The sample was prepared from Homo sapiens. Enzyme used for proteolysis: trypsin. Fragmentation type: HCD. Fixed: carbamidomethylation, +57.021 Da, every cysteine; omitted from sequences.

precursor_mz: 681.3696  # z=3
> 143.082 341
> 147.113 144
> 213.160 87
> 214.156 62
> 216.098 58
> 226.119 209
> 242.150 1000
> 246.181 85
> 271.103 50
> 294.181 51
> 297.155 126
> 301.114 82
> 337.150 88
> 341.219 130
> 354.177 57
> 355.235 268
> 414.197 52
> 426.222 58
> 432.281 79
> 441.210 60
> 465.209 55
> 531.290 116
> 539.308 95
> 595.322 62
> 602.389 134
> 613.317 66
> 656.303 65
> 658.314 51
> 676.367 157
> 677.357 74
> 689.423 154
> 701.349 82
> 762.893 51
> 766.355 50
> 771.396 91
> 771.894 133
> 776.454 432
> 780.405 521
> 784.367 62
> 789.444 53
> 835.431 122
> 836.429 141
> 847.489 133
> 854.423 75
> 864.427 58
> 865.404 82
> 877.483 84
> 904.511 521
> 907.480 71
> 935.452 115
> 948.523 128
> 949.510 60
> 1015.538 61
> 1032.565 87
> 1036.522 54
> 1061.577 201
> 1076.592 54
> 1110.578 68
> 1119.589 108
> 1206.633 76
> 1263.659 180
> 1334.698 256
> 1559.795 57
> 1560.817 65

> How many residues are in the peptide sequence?
21 residues.

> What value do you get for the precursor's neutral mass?
First m/z − 1.00728, then × 3: 2041.087 Da.

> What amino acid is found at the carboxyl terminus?
Lysine, i.e. K.

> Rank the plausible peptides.
[Carbamyl]-VVLQPQAGSSQGASSGLSVVK
Assignment confidence: 0.99

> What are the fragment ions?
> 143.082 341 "b(1)"
> 147.113 144 "y(1)"
> 213.160 87 "internal VL"
> 214.156 62 "a(2)"
> 216.098 58 "internal SQ"
> 226.119 209 "internal QP"
> 242.150 1000 "b(2)"
> 246.181 85 "y(2)"
> 271.103 50 "unassigned"
> 294.181 51 "unassigned"
> 297.155 126 "internal PQA"
> 301.114 82 "unassigned"
> 337.150 88 "unassigned"
> 341.219 130 "internal VLQ"
> 354.177 57 "internal QPQ"
> 355.235 268 "b(3)"
> 414.197 52 "unassigned"
> 426.222 58 "unassigned"
> 432.281 79 "y(4)"
> 441.210 60 "internal PQAGS"
> 465.209 55 "unassigned"
> 531.290 116 "unassigned"
> 539.308 95 "unassigned"
> 595.322 62 "unassigned"
> 602.389 134 "y(6)"
> 613.317 66 "unassigned"
> 656.303 65 "unassigned"
> 658.314 51 "unassigned"
> 676.367 157 "unassigned"
> 677.357 74 "unassigned"
> 689.423 154 "y(7)"
> 701.349 82 "unassigned"
> 762.893 51 "unassigned"
> 766.355 50 "unassigned"
> 771.396 91 "y(17)-H2O++"
> 771.894 133 "y(17)-NH3++"
> 776.454 432 "y(8)"
> 780.405 521 "y(17)++"
> 784.367 62 "unassigned"
> 789.444 53 "unassigned"
> 835.431 122 "y(18)-H2O++"
> 836.429 141 "unassigned"
> 847.489 133 "y(9)"
> 854.423 75 "unassigned"
> 864.427 58 "unassigned"
> 865.404 82 "unassigned"
> 877.483 84 "unassigned"
> 904.511 521 "y(10)"
> 907.480 71 "unassigned"
> 935.452 115 "unassigned"
> 948.523 128 "unassigned"
> 949.510 60 "unassigned"
> 1015.538 61 "y(11)-NH3"
> 1032.565 87 "y(11)"
> 1036.522 54 "unassigned"
> 1061.577 201 "unassigned"
> 1076.592 54 "unassigned"
> 1110.578 68 "unassigned"
> 1119.589 108 "unassigned"
> 1206.633 76 "y(13)"
> 1263.659 180 "y(14)"
> 1334.698 256 "y(15)"
> 1559.795 57 "y(17)"
> 1560.817 65 "unassigned"